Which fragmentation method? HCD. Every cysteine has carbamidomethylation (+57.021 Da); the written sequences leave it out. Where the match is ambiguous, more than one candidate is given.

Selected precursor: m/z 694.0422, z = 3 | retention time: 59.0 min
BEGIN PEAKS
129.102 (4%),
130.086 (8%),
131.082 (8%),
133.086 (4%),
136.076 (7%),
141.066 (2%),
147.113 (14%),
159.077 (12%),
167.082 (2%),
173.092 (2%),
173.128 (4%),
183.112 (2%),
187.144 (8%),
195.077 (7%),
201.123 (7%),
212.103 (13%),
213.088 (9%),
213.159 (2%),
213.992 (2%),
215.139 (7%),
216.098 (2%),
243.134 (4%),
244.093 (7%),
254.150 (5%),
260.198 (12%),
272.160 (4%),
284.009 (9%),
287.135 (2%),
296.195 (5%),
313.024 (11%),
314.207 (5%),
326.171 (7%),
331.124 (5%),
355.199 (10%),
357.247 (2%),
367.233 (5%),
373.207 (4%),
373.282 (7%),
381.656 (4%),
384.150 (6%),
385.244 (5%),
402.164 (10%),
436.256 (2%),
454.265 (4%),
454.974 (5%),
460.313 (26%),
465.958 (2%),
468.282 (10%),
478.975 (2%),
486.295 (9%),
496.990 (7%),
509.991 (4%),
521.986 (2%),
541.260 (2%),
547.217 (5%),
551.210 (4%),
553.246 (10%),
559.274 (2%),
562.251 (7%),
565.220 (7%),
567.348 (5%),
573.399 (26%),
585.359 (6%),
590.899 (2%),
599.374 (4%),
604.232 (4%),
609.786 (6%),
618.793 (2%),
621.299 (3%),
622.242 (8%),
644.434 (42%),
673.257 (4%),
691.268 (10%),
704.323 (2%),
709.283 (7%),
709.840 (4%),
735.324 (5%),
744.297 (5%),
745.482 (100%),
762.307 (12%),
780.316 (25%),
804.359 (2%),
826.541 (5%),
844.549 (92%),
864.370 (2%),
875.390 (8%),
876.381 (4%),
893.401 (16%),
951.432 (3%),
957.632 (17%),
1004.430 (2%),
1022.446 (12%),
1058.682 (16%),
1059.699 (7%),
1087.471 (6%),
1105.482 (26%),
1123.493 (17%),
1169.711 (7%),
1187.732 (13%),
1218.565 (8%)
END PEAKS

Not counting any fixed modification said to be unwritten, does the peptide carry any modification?
No, there is none to report.

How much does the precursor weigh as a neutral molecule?
It is 2079.105 Da, since (m/z − 1.00728) × 3 gives that value.

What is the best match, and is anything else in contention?
  ASAGDYGSAIETLVTAISLIK, 0.99

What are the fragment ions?
- y1-H2O+, 129.102
- y1-NH3+, 130.086
- a2+, 131.082
- imm Y, 136.076
- b2-H2O+, 141.066
- y1+, 147.113
- b2+, 159.077
- int TA, 173.092
- int VT-CO, 173.128
- int VT-H2O, 183.112
- y3++, 187.144
- int VT, 201.123
- b3-H2O+, 212.103
- int LV, 213.159
- int TL, 215.139
- int SAG, 216.098
- int IE, 243.134
- int AGD, 244.093
- int SAI-H2O, 254.150
- y2+, 260.198
- int SAI, 272.160
- b4+, 287.135
- y6-NH3++, 314.207
- int SAGD, 331.124
- int TAIS, 373.207
- y3+, 373.282
- b5-H2O+, 384.150
- int LVTA, 385.244
- b5+, 402.164
- y4+, 460.313
- b6-H2O+, 547.217
- b6+, 565.220
- y5+, 573.399
- y11-H2O++, 585.359
- b7-H2O+, 604.232
- b7+, 622.242
- y6+, 644.434
- b8-H2O+, 691.268
- b8+, 709.283
- y7+, 745.482
- b9-H2O+, 762.307
- b9+, 780.316
- y8-H2O+, 826.541
- y8+, 844.549
- b10-H2O+, 875.390
- b10+, 893.401
- y9+, 957.632
- b11-H2O+, 1004.430
- b11+, 1022.446
- y10+, 1058.682
- b12-H2O+, 1105.482
- b12+, 1123.493
- y11-H2O+, 1169.711
- y11+, 1187.732
- b13-H2O+, 1218.565

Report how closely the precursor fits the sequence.
The error is -2.5 ppm, given a calculated m/z of 694.0439.

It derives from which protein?
Cleavage and polyadenylation specificity factor subunit 6 (CPSF6, Q16630), residues 436 to 456.

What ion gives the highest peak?
You are looking at y7+ at m/z 745.482, which corresponds to the last 7 residues (TAISLIK), charge 1+.